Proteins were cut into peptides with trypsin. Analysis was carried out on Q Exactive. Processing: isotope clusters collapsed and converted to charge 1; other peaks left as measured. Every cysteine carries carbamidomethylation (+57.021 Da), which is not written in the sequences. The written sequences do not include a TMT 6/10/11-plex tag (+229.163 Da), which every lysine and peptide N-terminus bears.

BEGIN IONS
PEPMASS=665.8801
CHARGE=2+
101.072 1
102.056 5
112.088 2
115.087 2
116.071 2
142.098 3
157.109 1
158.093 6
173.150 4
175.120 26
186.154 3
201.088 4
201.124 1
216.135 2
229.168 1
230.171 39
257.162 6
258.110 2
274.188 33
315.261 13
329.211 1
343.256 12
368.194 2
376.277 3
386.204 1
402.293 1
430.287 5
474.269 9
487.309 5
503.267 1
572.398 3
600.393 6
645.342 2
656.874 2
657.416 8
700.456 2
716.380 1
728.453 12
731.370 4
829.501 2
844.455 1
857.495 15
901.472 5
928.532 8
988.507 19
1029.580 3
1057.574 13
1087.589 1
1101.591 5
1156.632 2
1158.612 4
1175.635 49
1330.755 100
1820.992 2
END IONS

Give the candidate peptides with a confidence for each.
ISGLGAEAEVR [99%]

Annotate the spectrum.
immonium E: 102.056
immonium R-NH3: 112.088
y1-H2O: 157.109
y1-NH3: 158.093
y1: 175.120
internal AE: 201.088
cleaved tag: 230.171
y2-NH3: 257.162
internal GAE: 258.110
y2: 274.188
a1: 315.261
b1: 343.256
y3-NH3: 386.204
a2: 402.293
b2: 430.287
y4: 474.269
b3: 487.309
a4: 572.398
b4: 600.393
prec-H2O 2+: 656.874
b5: 657.416
a6: 700.456
b6: 728.453
y7: 731.370
a7: 829.501
y8: 844.455
b7: 857.495
y9: 901.472
b8: 928.532
y10: 988.507
a9: 1029.580
b9: 1057.574
prec: 1330.755

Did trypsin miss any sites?
No missed cleavages.

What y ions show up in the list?
y1, y2, y4, y7, y8, y9 and y10.